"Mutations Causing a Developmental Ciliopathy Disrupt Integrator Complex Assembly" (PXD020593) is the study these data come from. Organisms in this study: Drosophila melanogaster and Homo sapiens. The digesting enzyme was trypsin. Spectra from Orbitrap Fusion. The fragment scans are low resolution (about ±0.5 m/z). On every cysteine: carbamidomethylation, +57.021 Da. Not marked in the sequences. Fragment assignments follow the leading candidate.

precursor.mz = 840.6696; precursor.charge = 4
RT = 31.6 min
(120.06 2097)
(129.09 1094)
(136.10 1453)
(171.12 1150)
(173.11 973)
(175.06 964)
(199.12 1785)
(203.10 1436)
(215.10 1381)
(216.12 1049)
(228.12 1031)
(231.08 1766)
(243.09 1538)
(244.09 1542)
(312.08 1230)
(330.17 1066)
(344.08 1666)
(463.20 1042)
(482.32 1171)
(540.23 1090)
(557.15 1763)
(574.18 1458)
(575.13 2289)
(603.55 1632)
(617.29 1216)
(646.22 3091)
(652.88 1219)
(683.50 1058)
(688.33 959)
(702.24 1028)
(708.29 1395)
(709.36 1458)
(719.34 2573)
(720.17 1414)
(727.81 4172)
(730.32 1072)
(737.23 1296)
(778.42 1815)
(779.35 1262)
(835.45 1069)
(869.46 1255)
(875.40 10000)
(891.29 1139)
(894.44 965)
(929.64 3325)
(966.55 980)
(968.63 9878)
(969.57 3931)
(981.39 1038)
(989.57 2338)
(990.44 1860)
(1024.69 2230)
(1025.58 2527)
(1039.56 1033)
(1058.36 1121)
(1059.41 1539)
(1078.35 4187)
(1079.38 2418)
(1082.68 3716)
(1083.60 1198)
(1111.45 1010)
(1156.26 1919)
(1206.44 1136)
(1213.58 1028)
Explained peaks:
120.06: F immonium
136.10: Y immonium
175.06: y1
203.10: a2
228.12: y2-H2O
231.08: b2
557.15: b5-NH3 or y15+++
574.18: b5
646.22: y18+++
708.29: y6
719.34: b6-H2O
720.17: b6-H2O M+1
737.23: b6
778.42: y14++
875.40: y24+++
894.44: y8
929.64: y25+++
968.63: y18++
981.39: y9
1078.35: y10
1079.38: y10 M+1
1082.68: y20++
1156.26: y21++
1206.44: y11
1213.58: y22++
Interpretation: TETNQYPTNFDLPAVLHVLKPSADFGEEAR
Confidence: 0.99
Other possibilities: none close
Modified residues: none | Chemical formula: C150H227N39O49 | Theoretical neutral mass: 3358.6470 Da | Error: +0.7 ppm | Matched intensity: 52% | Organism: Drosophila melanogaster | Observed mass: 3358.649 Da | Stretches of unproven order: T1-E2, T3-Q5, P7-T8, D11-L12, P13-L16, H17-L19, A23-D24, F25-A29